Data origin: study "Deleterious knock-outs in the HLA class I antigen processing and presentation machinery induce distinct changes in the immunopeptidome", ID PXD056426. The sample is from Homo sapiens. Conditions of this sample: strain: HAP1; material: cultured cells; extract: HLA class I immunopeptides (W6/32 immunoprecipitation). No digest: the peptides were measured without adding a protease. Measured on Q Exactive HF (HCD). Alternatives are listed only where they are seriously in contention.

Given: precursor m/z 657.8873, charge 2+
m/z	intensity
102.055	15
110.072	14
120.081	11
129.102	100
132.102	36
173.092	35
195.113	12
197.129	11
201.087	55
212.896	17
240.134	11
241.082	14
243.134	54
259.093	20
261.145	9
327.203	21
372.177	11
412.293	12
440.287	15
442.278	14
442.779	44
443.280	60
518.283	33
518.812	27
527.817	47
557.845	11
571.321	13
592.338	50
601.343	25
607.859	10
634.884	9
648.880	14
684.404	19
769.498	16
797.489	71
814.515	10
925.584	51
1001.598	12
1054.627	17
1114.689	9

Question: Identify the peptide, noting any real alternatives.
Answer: AEITRLIKEEL - very strong

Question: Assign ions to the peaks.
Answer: [(102.055, "imm. E"), (132.102, "y1"), (173.092, "a2"), (201.087, "b2"), (241.082, "int(EE-H2O)"), (243.134, "y2-H2O"), (259.093, "int(EE)"), (261.145, "y2"), (372.177, "y3-H2O"), (518.283, "y4"), (518.812, "b9-H2O 2+"), (527.817, "b9 2+"), (557.845, "y9 2+"), (571.321, "b5"), (592.338, "b10 2+"), (648.880, "p-H2O 2+"), (684.404, "b6"), (769.498, "a7"), (797.489, "b7"), (925.584, "b8"), (1001.598, "y8"), (1054.627, "b9"), (1114.689, "y9")]

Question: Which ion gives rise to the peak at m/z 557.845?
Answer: m/z: 557.845 | Ion: y9 2+ | Description: the last 9 residues (ITRLIKEEL), charge 2+